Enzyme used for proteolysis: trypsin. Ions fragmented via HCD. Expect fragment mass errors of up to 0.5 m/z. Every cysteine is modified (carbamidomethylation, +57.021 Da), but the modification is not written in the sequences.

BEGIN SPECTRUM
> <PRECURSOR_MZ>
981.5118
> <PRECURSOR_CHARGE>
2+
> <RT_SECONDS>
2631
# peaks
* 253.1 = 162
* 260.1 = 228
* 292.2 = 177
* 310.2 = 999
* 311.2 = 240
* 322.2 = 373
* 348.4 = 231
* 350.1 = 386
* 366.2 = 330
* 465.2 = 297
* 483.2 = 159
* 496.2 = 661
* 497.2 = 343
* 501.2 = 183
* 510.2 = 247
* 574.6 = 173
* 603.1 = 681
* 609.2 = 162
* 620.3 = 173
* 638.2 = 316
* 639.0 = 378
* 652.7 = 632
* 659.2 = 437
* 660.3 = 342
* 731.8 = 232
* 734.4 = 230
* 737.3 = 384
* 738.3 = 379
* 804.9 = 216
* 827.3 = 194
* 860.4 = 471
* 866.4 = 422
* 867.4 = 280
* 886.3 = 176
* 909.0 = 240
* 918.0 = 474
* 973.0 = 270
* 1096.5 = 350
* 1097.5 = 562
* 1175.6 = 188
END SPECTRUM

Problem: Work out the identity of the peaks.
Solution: 292.2 = y2-H2O; 310.2 = y2; 483.2 = b5-H2O; 496.2 = y3; 501.2 = b5; 620.3 = b6-H2O; 638.2 = b6; 659.2 = y4; 731.8 = y12++; 737.3 = b7; 860.4 = y15++; 866.4 = b8; 867.4 = b8 M+1; 886.3 = y7; 1096.5 = y9

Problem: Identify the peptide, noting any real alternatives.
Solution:
1. KDGSLHVEPIAGVYWYK [99%]